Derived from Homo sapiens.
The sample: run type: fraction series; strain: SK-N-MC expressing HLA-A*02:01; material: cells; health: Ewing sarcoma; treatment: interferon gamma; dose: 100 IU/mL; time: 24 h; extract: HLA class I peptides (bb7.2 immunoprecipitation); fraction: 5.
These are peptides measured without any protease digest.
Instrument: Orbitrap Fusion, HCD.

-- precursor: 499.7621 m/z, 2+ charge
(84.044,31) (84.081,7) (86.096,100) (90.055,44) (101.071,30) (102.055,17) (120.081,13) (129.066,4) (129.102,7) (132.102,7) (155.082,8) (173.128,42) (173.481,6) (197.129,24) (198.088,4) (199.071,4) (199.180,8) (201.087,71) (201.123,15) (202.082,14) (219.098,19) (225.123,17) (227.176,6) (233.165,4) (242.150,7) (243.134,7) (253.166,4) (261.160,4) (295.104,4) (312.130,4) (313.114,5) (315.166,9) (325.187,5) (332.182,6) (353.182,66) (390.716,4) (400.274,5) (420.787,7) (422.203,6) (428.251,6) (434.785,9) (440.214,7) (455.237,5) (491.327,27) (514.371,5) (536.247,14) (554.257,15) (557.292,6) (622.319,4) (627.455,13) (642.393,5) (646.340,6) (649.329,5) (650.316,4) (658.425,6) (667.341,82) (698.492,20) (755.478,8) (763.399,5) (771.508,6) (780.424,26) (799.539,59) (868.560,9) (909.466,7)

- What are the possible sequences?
  #1 [-17.0265]-QLQSNIIEA (high, 99%)

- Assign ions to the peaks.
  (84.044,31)[a1] (84.081,7)[?] (86.096,100)[immonium L/I] (90.055,44)[y1] (101.071,30)[immonium Q] (102.055,17)[immonium E] (120.081,13)[?] (129.066,4)[?] (129.102,7)[?] (132.102,7)[?] (155.082,8)[?] (173.128,42)[?] (173.481,6)[?] (197.129,24)[a2] (198.088,4)[?] (199.071,4)[?] (199.180,8)[int II-CO] (201.087,71)[y2-H2O] (201.123,15)[?] (202.082,14)[int SN] (219.098,19)[y2] (225.123,17)[b2] (227.176,6)[int II] (233.165,4)[?] (242.150,7)[int LQ] (243.134,7)[int IE] (253.166,4)[?] (261.160,4)[?] (295.104,4)[?] (312.130,4)[?] (313.114,5)[?] (315.166,9)[int SNI] (325.187,5)[a3] (332.182,6)[y3] (353.182,66)[b3] (390.716,4)[?] (400.274,5)[?] (420.787,7)[?] (422.203,6)[b4-H2O] (428.251,6)[int SNII] (434.785,9)[?] (440.214,7)[b4] (455.237,5)[?] (491.327,27)[?] (514.371,5)[?] (536.247,14)[b5-H2O] (554.257,15)[b5] (557.292,6)[?] (622.319,4)[?] (627.455,13)[?] (642.393,5)[?] (646.340,6)[y6] (649.329,5)[b6-H2O] (650.316,4)[b6-NH3] (658.425,6)[?] (667.341,82)[b6] (698.492,20)[?] (755.478,8)[?] (763.399,5)[b7-NH3] (771.508,6)[?] (780.424,26)[b7] (799.539,59)[?] (868.560,9)[?] (909.466,7)[b8]
Probable co-eluting peptide: SLTALRLLL (2+, m/z 500.33): y1 132.102, b2 201.123, y4 514.371, y5 627.455, b6 642.393, y6 698.492, b7 755.478, y7 799.539, b8 868.560